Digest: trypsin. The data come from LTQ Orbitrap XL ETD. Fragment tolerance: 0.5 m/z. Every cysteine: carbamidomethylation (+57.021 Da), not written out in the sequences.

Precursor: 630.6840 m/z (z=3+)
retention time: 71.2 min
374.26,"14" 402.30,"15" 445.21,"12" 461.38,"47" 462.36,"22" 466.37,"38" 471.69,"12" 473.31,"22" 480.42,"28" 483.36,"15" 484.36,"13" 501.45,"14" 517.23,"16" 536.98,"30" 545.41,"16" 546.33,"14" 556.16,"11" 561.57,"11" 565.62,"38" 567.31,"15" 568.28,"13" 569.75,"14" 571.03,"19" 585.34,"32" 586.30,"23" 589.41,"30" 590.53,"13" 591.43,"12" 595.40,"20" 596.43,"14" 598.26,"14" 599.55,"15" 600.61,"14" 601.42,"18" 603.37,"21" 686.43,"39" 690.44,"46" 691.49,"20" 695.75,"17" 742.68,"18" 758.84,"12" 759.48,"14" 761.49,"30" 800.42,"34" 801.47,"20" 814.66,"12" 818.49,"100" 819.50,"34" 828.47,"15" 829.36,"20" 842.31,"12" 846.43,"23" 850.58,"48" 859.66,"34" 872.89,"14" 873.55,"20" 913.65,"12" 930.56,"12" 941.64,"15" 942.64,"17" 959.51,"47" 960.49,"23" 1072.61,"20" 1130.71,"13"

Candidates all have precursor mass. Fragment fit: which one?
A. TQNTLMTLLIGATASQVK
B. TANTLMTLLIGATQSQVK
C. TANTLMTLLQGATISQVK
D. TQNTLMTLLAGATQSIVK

B
Per candidate, the matched b and y ions number 5 for A, 13 for B, 9 for C and 3 for D.

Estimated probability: 0.99
Ion assignments:
374.26 → y3
461.38 → y4
466.37 → y9++
473.31 → a5
480.42 → b9++
536.98 → b10++
565.62 → b11++
589.41 → y5
590.53 → y5 M+1
690.44 → y6
691.49 → y6 M+1
695.75 → y13++
761.49 → y7
818.49 → y8
819.50 → y8 M+1
828.47 → b8-H2O
846.43 → b8
859.66 → y16++
959.51 → b9
960.49 → b9 M+1
1072.61 → b10